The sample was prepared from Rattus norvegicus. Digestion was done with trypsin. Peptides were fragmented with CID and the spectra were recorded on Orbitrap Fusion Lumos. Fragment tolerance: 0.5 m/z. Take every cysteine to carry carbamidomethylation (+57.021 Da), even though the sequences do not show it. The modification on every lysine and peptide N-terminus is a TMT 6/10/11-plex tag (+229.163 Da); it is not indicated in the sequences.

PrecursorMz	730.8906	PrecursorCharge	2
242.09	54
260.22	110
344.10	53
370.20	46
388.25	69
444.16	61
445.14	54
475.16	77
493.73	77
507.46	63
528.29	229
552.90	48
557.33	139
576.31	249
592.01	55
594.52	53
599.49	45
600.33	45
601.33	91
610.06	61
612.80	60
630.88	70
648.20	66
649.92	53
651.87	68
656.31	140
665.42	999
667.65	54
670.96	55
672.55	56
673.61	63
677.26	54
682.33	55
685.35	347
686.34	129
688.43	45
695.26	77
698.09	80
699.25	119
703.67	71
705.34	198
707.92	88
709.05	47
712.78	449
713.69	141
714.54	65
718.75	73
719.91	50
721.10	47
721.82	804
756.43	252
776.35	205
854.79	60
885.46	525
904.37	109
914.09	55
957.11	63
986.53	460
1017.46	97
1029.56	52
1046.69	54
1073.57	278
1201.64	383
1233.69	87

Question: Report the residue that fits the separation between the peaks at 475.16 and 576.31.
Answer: Peak-to-peak difference 101.15; matches threonine (T), residue mass 101.05.

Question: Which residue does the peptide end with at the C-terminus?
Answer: It is leucine or isoleucine (L/I).

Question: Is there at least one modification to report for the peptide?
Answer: None to report.

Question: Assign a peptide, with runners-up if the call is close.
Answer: DVLQAETSQQL
ID confidence: very strong, 99%

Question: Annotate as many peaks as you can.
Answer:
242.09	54 [y2-H2O+]
260.22	110 [y2+]
344.10	53 [?]
370.20	46 [y3-H2O+]
388.25	69 [y3+]
444.16	61 [b2+]
445.14	54 [?]
475.16	77 [y4+]
493.73	77 [?]
507.46	63 [?]
528.29	229 [?]
552.90	48 [?]
557.33	139 [b3+]
576.31	249 [y5+]
592.01	55 [?]
594.52	53 [?]
599.49	45 [?]
600.33	45 [?]
601.33	91 [?]
610.06	61 [?]
612.80	60 [?]
630.88	70 [?]
648.20	66 [?]
649.92	53 [?]
651.87	68 [?]
656.31	140 [?]
665.42	999 [?]
667.65	54 [?]
670.96	55 [?]
672.55	56 [?]
673.61	63 [?]
677.26	54 [?]
682.33	55 [?]
685.35	347 [b4+]
686.34	129 [b4+ iso1]
688.43	45 [?]
695.26	77 [?]
698.09	80 [?]
699.25	119 [?]
703.67	71 [?]
705.34	198 [y6+]
707.92	88 [?]
709.05	47 [?]
712.78	449 [?]
713.69	141 [?]
714.54	65 [?]
718.75	73 [?]
719.91	50 [?]
721.10	47 [?]
721.82	804 [p-H2O++]
756.43	252 [b5+]
776.35	205 [y7+]
854.79	60 [?]
885.46	525 [b6+]
904.37	109 [y8+]
914.09	55 [?]
957.11	63 [?]
986.53	460 [b7+]
1017.46	97 [y9+]
1029.56	52 [?]
1046.69	54 [?]
1073.57	278 [b8+]
1201.64	383 [b9+]
1233.69	87 [?]

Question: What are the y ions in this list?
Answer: y2, y3, y4, y5, y6, y7, y8 and y9.